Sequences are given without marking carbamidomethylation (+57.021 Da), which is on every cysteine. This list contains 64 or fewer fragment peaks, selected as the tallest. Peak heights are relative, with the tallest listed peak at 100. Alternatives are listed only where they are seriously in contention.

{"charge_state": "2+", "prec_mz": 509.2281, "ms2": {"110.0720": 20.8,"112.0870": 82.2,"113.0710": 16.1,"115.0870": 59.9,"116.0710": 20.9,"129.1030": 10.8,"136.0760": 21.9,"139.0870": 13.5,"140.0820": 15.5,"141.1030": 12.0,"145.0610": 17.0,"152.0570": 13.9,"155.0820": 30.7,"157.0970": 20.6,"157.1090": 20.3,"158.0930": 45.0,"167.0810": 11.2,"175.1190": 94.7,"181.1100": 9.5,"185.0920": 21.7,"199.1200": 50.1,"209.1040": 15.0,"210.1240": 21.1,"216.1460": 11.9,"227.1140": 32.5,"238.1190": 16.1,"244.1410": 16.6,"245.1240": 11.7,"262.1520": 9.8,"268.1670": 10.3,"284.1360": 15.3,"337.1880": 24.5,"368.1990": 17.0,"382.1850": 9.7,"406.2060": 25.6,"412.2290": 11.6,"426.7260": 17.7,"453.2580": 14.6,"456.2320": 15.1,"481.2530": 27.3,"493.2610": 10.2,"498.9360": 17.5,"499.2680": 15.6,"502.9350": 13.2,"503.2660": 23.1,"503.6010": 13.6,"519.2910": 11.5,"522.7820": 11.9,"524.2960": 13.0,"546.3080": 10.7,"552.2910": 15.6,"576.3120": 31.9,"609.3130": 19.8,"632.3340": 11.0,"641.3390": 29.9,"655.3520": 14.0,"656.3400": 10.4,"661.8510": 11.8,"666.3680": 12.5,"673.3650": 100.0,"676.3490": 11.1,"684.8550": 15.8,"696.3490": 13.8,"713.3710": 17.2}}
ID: SPS(+79.97)PLGHSR
Posterior probability: 95%
Mods: phosphorylation on S3
Elemental formula: C39H65N14O16P
Monoisotopic mass: 1016.4441 Da
Bonds covered: 5 of 8
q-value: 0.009
Matched peaks: 110.0720 = H immonium | 112.0870 = R-NH3 immonium | 157.0970 = a2 | 157.1090 = y1-H2O | 158.0930 = y1-NH3 | 167.0810 = b2-H2O | 175.1190 = y1 | 185.0920 = b2 | 244.1410 = y2-H2O | 245.1240 = y2-NH3 | 262.1520 = y2 | 268.1670 = int PLG | 368.1990 = y7-H3PO4 2+ | 382.1850 = y3-NH3 | 456.2320 = y4 | 552.2910 = y5-NH3 | 666.3680 = y6

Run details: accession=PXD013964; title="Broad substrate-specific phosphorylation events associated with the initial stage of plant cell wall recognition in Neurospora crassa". Origin (species): Neurospora crassa. Conditions of this sample: strain: FGSC 2489; genotype: wild type; medium: Vogel's salts, pre-grown on 2% sucrose; treatment: D-xylose; dose: 2 mM; time: 2 minute; extract: IMAC phosphopeptide enrichment. Digestion protease: trypsin. The instrument in this experiment was Q Exactive.